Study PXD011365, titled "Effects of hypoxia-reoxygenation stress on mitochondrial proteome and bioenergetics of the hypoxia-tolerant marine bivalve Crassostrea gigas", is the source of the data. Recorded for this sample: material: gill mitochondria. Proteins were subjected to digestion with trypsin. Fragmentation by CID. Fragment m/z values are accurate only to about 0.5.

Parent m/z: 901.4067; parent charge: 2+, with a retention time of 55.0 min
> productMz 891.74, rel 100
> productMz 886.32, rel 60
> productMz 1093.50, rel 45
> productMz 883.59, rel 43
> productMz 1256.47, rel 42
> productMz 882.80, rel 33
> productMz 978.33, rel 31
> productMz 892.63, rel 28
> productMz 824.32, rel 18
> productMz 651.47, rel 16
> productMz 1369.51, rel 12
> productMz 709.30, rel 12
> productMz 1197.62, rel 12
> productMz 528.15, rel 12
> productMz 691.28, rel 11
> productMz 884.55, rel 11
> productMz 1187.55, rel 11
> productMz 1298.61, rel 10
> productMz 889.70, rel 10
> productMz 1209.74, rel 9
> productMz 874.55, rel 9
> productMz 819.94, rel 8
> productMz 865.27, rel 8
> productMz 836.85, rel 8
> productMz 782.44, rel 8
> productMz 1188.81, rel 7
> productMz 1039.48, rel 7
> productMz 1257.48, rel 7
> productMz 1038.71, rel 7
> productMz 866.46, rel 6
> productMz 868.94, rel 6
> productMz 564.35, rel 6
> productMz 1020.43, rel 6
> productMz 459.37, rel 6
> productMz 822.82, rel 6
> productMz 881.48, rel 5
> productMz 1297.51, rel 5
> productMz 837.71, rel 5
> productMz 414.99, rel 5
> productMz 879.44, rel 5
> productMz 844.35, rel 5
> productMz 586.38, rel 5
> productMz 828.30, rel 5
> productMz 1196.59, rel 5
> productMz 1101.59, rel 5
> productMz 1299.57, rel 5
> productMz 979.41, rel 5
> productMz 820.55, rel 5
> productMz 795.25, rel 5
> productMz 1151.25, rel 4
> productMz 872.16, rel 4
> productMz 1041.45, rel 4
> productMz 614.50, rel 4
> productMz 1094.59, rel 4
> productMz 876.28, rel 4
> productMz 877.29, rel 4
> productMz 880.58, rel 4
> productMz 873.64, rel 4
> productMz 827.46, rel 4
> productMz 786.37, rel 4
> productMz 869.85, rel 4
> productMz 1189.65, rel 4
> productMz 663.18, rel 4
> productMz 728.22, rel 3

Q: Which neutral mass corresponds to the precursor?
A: It comes to 1800.799 Da, via (m/z − 1.00728) × 2.

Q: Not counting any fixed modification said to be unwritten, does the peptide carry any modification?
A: No, none to report.

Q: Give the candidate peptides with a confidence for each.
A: ETAMLYDPVMSSESNK
Reliability: high
Could also be: nothing close

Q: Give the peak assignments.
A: b5-18 (528.15); y5 (564.35); y6 (651.47); b6-18 (691.28); b6 (709.30); y7 (782.44); y14^2 (786.37); b7 (824.32); y15^2 (836.85); y8 (881.48); y9 (978.33); y9 iso1 (979.41); b9 (1020.43); y10 (1093.50); y10 iso1 (1094.59); y11 (1256.47); y11 iso1 (1257.48); y12 (1369.51)

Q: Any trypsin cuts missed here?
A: No.

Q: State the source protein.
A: Aminopeptidase N (A0A8W8MFB7), residues 2193 to 2208 (not unique: other genes encoding it, 1).

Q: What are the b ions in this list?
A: b6, b7 and b9.